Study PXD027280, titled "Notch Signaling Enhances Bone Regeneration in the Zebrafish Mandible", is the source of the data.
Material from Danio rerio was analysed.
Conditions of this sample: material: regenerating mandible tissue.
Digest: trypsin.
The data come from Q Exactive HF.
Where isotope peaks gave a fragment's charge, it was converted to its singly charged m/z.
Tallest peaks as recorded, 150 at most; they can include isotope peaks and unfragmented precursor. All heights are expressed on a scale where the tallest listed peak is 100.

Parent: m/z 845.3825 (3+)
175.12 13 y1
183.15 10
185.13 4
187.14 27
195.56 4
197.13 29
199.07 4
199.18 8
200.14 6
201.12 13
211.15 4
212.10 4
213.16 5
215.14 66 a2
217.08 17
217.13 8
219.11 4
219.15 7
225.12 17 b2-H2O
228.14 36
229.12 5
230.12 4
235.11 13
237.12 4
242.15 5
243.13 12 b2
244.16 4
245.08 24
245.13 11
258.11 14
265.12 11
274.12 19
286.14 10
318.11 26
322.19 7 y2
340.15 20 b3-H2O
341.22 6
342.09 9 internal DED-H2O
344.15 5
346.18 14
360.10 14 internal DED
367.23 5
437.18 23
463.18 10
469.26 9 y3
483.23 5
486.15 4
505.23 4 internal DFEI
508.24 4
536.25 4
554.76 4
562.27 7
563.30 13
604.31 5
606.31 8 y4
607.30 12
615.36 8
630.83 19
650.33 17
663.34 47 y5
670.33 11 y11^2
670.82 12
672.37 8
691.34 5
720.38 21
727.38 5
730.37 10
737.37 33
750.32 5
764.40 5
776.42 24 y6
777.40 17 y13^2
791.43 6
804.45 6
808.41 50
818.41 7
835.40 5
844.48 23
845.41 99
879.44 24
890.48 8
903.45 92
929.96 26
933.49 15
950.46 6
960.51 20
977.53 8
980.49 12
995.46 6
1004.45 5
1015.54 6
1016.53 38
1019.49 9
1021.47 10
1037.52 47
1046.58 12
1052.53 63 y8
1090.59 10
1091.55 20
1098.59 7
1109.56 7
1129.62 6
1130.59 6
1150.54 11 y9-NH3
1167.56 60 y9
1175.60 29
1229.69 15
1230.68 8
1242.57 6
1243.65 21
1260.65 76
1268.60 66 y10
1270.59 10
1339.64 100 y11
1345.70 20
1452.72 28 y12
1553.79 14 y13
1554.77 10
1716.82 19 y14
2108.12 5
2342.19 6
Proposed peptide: ELDEDSEYTLATDFEIGHFFR (prob. 99%)
PTMs: none
Molecular formula: C114H160N26O40
Monoisotopic mass: 2533.1285 Da
Share of listed intensity explained: 31%
Protein: Nucleosome assembly protein 1-like 4b isoform X1 (nap1l4b, A0AC58FZ21)
Protein's organism: Danio rerio
Residues the ladder does not order: E1-L2, D3-E7, F14-E15